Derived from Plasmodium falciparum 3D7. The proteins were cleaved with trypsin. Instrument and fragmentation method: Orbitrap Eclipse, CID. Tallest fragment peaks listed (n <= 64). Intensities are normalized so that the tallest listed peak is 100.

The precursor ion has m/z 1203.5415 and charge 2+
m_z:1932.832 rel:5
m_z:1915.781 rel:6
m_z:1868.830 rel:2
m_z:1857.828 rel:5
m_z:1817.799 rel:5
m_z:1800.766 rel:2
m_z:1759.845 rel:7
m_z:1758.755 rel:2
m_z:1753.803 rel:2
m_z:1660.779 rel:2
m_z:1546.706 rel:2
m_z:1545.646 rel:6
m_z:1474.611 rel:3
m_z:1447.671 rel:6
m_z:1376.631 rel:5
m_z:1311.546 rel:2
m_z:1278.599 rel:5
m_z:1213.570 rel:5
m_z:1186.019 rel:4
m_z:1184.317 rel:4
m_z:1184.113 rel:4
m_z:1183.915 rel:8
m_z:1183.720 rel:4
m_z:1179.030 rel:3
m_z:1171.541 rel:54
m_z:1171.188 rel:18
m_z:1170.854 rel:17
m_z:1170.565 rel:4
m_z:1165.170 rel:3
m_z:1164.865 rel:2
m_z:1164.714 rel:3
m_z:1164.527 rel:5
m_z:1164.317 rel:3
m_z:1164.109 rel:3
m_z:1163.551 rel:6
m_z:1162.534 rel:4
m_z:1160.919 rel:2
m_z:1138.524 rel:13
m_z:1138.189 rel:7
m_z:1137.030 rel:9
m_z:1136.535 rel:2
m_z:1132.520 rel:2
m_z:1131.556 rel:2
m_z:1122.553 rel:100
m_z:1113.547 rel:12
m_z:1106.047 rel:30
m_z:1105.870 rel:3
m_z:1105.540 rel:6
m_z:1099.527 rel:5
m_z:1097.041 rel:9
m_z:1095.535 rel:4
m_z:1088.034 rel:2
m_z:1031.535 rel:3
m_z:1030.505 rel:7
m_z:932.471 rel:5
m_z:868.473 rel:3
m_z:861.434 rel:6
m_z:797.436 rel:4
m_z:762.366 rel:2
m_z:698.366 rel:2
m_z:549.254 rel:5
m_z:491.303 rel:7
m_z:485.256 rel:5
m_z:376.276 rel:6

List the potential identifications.
1. [+229.1629]-M[+15.9949]GDVNVAYNS[+79.9663]NFYDDK[+229.1629] (prob. 99%)

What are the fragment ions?
376.276: y1+, 485.256: b3-CH4SO+, 491.303: y2+, 549.254: b3+, 698.366: b5-CH4SO+, 762.366: b5+, 797.436: b6-CH4SO+, 861.434: b6+, 868.473: b7-CH4SO+, 932.471: b7+, 1030.505: y6+, 1031.535: b8-CH4SO+, 1095.535: b8+, 1099.527: y7-H3PO4+, 1171.541: prec-CH4SO++, 1213.570: y8-H3PO4+, 1278.599: b10-H3PO4+, 1311.546: y8+, 1376.631: y9-H3PO4+, 1447.671: y10-H3PO4+, 1474.611: y9+, 1545.646: y10+, 1660.779: y12-H3PO4+, 1758.755: y12+, 1759.845: y13-H3PO4+, 1800.766: b13+, 1817.799: b14-H3PO4+, 1857.828: y13+, 1915.781: b14+, 1932.832: b15-H3PO4+

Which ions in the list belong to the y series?
y1, y2, y6, y8, y9, y10, y12 and y13.